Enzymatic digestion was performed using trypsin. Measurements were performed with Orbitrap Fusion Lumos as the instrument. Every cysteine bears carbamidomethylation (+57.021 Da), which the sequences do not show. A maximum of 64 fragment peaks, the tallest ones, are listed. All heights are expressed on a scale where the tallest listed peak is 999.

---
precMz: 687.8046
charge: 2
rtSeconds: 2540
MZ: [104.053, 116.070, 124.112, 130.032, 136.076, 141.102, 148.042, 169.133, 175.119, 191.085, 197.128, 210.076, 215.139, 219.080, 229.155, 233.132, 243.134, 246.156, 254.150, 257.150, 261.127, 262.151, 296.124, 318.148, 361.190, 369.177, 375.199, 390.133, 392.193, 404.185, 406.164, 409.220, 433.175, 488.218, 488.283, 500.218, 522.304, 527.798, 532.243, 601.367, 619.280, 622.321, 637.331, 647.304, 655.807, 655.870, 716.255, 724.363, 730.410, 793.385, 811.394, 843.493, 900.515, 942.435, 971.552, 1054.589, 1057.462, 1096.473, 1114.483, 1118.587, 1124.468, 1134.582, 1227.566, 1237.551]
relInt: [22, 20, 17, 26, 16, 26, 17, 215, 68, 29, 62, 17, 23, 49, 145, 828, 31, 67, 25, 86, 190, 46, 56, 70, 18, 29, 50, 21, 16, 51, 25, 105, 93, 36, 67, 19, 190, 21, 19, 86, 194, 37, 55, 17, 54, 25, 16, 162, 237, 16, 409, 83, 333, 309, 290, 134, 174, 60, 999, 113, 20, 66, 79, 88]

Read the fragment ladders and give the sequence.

Precursor neutral mass is 1373.595 Da (m/z 687.8046, charge state 2+).

We read the y series from the C-terminus, starting from water plus a proton (19.018):
y1 175.119: +156.101 = R
y2 262.151: +87.032 = S
y3 409.220: +147.069 = F
y4 522.304: +113.084 = L/I
y5 637.331: +115.027 = D
y6 724.363: +87.032 = S
y7 811.394: +87.031 = S
y8 942.435: +131.041 = M
y9 1057.462: +115.027 = D
y10 1114.483: +57.021 = G
y11 1227.566: +113.083 = L/I
Final y -> MH+: 147.04 = M(+15.99)

Beginning at a proton (1.007), read the b ions from the N-terminus:
b2 261.127: +260.120 = a gap, perhaps L/I + M(+15.99), or P + Y
b3 318.148: +57.021 = G
b4 433.175: +115.027 = D

The matching sequence is M[Oxidation]IGDMSSDIFSR, which has a calculated mass of 1373.596 Da. These steps cannot tell L from I.

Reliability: confident
What each peak is: 104.053 (M immonium) | 175.119 (y1) | 191.085 (internal MS-CO) | 197.128 (b2-CH4SO) | 219.080 (internal MS) | 233.132 (a2) | 254.150 (b3-CH4SO) | 261.127 (b2) | 262.151 (y2) | 318.148 (b3) | 369.177 (b4-CH4SO) | 392.193 (y3-NH3) | 409.220 (y3) | 433.175 (b4) | 500.218 (b5-CH4SO) | 522.304 (y4) | 637.331 (y5) | 655.807 (precursor-CH4SO^2) | 724.363 (y6) | 793.385 (y7-H2O) | 811.394 (y7) | 942.435 (y8) | 1057.462 (y9) | 1096.473 (y10-H2O) | 1114.483 (y10) | 1227.566 (y11)